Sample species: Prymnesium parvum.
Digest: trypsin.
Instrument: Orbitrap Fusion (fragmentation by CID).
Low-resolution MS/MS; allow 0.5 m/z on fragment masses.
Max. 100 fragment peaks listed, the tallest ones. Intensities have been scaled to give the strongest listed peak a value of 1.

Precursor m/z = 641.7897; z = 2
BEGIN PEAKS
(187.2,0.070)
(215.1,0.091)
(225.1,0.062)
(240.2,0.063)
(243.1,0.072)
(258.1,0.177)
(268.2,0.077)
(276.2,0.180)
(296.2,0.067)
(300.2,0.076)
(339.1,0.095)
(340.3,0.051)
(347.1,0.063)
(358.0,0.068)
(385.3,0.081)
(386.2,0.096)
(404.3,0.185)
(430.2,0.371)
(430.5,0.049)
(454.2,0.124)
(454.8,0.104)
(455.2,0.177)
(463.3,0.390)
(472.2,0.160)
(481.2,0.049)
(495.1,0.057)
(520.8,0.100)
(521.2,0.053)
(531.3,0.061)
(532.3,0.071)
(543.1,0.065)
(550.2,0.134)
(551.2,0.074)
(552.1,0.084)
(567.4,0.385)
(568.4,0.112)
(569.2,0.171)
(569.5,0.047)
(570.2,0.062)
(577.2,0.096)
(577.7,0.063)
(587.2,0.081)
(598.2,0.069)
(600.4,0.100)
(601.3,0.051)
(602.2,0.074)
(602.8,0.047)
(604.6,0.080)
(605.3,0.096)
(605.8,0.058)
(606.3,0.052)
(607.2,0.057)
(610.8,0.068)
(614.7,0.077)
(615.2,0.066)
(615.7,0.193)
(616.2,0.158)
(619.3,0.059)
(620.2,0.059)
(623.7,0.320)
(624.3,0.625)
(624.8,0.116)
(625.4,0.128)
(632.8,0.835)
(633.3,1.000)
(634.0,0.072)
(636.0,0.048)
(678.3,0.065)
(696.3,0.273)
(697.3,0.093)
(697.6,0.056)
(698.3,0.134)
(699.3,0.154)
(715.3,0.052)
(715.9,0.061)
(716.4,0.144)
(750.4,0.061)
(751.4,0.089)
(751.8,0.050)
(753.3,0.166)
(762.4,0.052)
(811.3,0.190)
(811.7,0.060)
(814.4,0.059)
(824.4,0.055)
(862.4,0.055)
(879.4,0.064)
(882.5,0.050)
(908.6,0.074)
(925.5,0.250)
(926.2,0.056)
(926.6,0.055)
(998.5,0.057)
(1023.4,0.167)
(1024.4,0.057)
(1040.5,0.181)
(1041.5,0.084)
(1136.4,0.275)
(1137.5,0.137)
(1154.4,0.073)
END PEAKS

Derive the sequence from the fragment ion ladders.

Precursor (2+) at m/z 641.7897: neutral mass 1281.565 Da.

For the y series, read from the C-terminus and start from water plus a proton (19.018):
y2 276.2: +257.2 = a gap that fits A + W, or C(+57.02) + P, or E + K/Q, or R + T (order open)
y3 404.3: +128.1 = K/Q
y4 567.4: +163.1 = Y
y5 696.3: +128.9 = E
y6 811.3: +115.0 = D
y7 925.5: +114.2 = N
y8 1040.5: +115.0 = D
How far from the last y ion to MH+? 242.1 = a gap that fits E + L/I, or K/Q + N (order open)

b fragments, read from the N-terminus, starting with one proton (1.007):
b2 243.1: +242.1 = a gap that fits E + L/I, or K/Q + N (order open)
b4 472.2: +229.1 = a gap that fits D + N, or K/Q + T (order open)
b5 587.2: +115.0 = D
b6 716.4: +129.2 = E
b7 879.4: +163.0 = Y
Step from the last b ion to MH+ less water: 385.2 = unidentified residues

Partial sequence: [242.1 Da]DNDEY(K/Q)[257.2 Da].

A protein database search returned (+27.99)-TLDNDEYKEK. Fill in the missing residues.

- (+27.99)-TL: calculated 242.127, observed 242.1
- EK: calculated 257.138, observed 257.2
Total: 1281.572 Da calculated, 1281.565 Da from the precursor.

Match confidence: 90%
Fragment ions: 215.1 a2; 225.1 b2-18; 243.1 b2; 258.1 y2-18; 276.2 y2; 386.2 y3-18; 404.3 y3; 454.2 b4-18; 455.2 b4-17; 463.3 y7^2; 472.2 b4; 520.8 y8^2; 567.4 y4; 568.4 y4 isotope; 577.2 y9^2; 587.2 b5; 632.8 prec-18^2; 678.3 y5-18; 696.3 y5; 697.3 y5 isotope; 698.3 b6-18; 699.3 b6-17; 716.4 b6; 811.3 y6; 862.4 b7-17; 879.4 b7; 925.5 y7; 1023.4 y8-17; 1024.4 y8-17 isotope; 1040.5 y8; 1041.5 y8 isotope